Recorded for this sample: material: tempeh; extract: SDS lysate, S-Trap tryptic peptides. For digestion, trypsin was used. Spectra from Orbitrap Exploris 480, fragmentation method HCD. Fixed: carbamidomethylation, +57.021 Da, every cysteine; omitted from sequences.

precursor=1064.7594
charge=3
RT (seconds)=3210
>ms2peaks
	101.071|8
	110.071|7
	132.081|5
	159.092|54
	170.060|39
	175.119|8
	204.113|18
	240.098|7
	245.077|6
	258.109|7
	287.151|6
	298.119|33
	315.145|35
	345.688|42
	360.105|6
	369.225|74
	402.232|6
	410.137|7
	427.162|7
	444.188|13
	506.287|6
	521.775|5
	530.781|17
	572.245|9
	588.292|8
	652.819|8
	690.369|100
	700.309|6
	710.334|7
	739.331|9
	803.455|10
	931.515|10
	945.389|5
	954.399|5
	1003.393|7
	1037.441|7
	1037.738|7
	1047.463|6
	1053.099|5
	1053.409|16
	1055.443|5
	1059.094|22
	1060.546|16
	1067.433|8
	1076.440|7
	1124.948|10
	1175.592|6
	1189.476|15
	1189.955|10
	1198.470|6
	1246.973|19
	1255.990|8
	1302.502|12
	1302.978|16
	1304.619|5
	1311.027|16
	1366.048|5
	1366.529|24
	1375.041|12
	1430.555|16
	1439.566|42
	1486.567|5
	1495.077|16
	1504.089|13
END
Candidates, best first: no confident match